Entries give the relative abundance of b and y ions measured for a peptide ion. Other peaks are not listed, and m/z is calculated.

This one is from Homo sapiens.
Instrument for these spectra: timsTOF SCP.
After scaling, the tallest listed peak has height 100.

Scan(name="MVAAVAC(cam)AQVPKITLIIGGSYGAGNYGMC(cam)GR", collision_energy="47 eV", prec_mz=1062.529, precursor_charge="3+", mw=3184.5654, peaks=[(302.153, 89, "b3"), (373.190, 28, "b4"), (392.171, 61, "y3"), (472.259, 100, "b5"), (523.212, 64, "y4"), (543.296, 45, "b6"), (580.233, 27, "y5"), (603.245, 85, "y11++"), (703.327, 77, "b7"), (743.296, 61, "y6"), (760.324, 71, "y15++"), (833.973, 32, "b16++"), (914.361, 12, "y8"), (985.398, 51, "y9"), (991.052, 12, "b20++"), (1001.491, 39, "b10"), (1042.419, 57, "y10"), (1098.543, 55, "b11")])

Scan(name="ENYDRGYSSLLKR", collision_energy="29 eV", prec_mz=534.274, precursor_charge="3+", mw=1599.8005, peaks=[(303.214, 56, "y2"), (308.711, 53, "y5++"), (352.227, 33, "y6++"), (416.298, 100, "y3"), (529.382, 47, "y4"), (540.320, 53, "y9++"), (597.833, 35, "y10++"), (616.414, 30, "y5"), (679.365, 51, "y11++"), (703.446, 22, "y6"), (735.306, 16, "b6"), (736.386, 35, "y12++"), (923.531, 7, "y8")])

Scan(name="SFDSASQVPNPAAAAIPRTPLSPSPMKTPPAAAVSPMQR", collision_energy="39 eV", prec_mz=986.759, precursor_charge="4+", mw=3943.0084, peaks=[(350.135, 83, "b3"), (508.204, 85, "b5"), (562.798, 100, "y11++"), (595.236, 46, "b6"), (723.294, 58, "b7"), (822.363, 37, "b8"), (1033.458, 49, "b10"), (1225.636, 33, "y12")])

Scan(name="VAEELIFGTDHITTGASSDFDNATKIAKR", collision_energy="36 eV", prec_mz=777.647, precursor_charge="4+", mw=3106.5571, peaks=[(300.155, 62, "b3"), (374.251, 45, "y3"), (394.261, 68, "y7++"), (429.198, 62, "b4"), (451.283, 53, "y8++"), (487.335, 100, "y4"), (542.282, 61, "b5"), (582.330, 26, "y10++"), (615.430, 39, "y5"), (639.844, 36, "y11++"), (655.366, 36, "b6"), (716.478, 74, "y6"), (726.876, 39, "y13++"), (762.394, 74, "y14++"), (764.388, 51, "b14++"), (787.515, 33, "y7"), (790.905, 56, "y15++"), (802.435, 49, "b7"), (828.417, 41, "b16++"), (841.429, 79, "y16++"), (891.953, 44, "y17++"), (901.558, 31, "y8"), (948.495, 51, "y18++"), (1016.585, 9, "y9"), (1104.011, 50, "b21++"), (1153.572, 41, "y22++"), (1212.589, 17, "b11"), (1227.106, 46, "y23++")])

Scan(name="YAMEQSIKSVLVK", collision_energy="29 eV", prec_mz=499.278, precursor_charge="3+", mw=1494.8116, peaks=[(359.265, 34, "y3"), (366.148, 7, "b3"), (437.292, 52, "y8++"), (458.334, 56, "y4"), (501.321, 100, "y9++"), (545.366, 46, "y5"), (565.843, 44, "y10++"), (631.363, 69, "y11++"), (666.881, 58, "y12++"), (673.461, 34, "y6"), (675.360, 24, "b12++"), (786.545, 21, "y7"), (873.577, 44, "y8"), (1001.635, 22, "y9")])

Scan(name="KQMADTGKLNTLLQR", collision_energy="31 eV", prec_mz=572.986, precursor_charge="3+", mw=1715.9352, peaks=[(257.161, 64, "b2"), (303.178, 33, "y2"), (372.722, 66, "y6++"), (388.201, 37, "b3"), (416.262, 47, "y3"), (430.718, 48, "b8++"), (459.238, 33, "b4"), (487.260, 43, "b9++"), (493.311, 64, "y8++"), (521.822, 43, "y9++"), (529.346, 40, "y4"), (572.346, 100, "y10++"), (574.265, 28, "b5"), (629.859, 47, "y11++"), (630.393, 73, "y5"), (665.378, 58, "y12++"), (675.313, 9, "b6"), (730.898, 64, "y13++"), (732.334, 45, "b7"), (744.436, 92, "y6"), (794.927, 81, "y14++"), (857.520, 48, "y7"), (860.429, 26, "b8"), (973.514, 43, "b9"), (1042.637, 16, "y9"), (1143.684, 48, "y10"), (1329.749, 38, "y12")])

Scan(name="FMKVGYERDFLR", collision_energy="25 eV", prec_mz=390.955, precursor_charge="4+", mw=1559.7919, peaks=[(288.203, 38, "y2"), (418.225, 90, "y6++"), (435.271, 58, "y3"), (499.756, 90, "y7++"), (528.267, 100, "y8++"), (550.298, 51, "y4"), (577.801, 51, "y9++"), (641.849, 27, "y10++")])

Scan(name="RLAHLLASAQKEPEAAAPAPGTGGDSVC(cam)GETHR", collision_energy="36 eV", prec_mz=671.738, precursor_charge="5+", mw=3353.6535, peaks=[(413.226, 92, "y3"), (478.288, 53, "b4"), (531.314, 50, "b10++"), (542.268, 32, "y4"), (591.373, 75, "b5"), (599.290, 61, "y5"), (659.883, 97, "b12++"), (666.784, 100, "y13++"), (715.310, 44, "y14++"), (759.320, 54, "y6"), (775.494, 59, "b7"), (858.389, 18, "y7"), (933.563, 48, "b9"), (963.531, 41, "b19++"), (1117.469, 18, "y10")])

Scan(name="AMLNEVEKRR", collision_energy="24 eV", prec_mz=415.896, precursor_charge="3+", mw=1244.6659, peaks=[(430.212, 69, "b4"), (459.315, 15, "y3"), (465.759, 56, "y7++"), (522.301, 100, "y8++"), (587.822, 43, "y9++"), (588.358, 59, "y4"), (816.469, 14, "y6"), (930.512, 16, "y7")])

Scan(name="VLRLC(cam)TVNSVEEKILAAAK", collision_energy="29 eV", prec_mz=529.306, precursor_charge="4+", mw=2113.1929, peaks=[(289.187, 24, "y3"), (360.224, 50, "y4"), (369.261, 49, "b3"), (372.215, 75, "b6++"), (473.308, 58, "y5"), (482.345, 49, "b4"), (486.790, 90, "y9++"), (522.287, 57, "b9++"), (536.324, 100, "y10++"), (579.840, 69, "y11++"), (586.392, 31, "y6"), (636.862, 62, "y12++"), (642.376, 24, "b5"), (686.396, 47, "y13++"), (714.487, 47, "y7"), (743.423, 67, "b6"), (842.492, 19, "b7"), (843.530, 45, "y8"), (1071.641, 30, "y10")])

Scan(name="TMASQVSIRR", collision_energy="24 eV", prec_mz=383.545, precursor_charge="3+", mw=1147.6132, peaks=[(379.735, 33, "y6++"), (423.251, 45, "y7++"), (444.304, 28, "y3"), (458.770, 100, "y8++"), (524.290, 70, "y9++"), (531.336, 25, "y4"), (630.405, 20, "y5"), (758.463, 12, "y6")])